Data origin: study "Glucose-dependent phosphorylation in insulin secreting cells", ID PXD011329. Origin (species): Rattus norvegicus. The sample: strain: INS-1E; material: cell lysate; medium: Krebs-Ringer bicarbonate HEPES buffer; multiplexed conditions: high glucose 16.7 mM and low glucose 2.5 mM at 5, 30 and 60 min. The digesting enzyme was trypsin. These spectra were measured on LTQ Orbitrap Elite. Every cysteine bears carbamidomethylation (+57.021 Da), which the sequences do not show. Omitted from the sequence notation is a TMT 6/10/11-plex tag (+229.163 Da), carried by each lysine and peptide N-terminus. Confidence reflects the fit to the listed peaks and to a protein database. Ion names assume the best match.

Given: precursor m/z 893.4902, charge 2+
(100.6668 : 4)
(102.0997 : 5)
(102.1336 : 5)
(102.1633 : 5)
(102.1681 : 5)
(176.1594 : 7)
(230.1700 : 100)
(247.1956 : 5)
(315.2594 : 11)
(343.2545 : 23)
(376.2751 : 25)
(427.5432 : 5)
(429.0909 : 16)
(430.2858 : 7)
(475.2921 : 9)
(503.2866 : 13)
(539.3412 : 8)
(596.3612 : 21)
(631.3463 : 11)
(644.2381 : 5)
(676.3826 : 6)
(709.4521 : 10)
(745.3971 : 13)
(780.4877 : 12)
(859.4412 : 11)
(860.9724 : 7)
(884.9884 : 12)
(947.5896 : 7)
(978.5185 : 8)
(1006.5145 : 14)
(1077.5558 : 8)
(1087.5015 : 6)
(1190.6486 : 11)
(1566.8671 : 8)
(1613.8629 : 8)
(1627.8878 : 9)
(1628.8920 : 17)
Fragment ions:
230.1700,cleaved tag
315.2594,a1
343.2545,b1
376.2751,y1
475.2921,a2
503.2866,b2
539.3412,y2
596.3612,y3
631.3463,b3
709.4521,y4
745.3971,b4
780.4877,y5
859.4412,b5
884.9884,p-17^2
1006.5145,b6
1077.5558,b7
1190.6486,b8
Interpretation: LCQNNFALGYK [0.99]
PTMs: only the fixed ones
Elemental formula: C75[13C]8H130N18[15N]2O21S
Precursor error: +0.5 ppm
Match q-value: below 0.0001
From protein: Non-selective voltage-gated ion channel VDAC3 (Vdac3, Q9R1Z0)
Protein positions: 164-174
Measured neutral mass: 1784.966 Da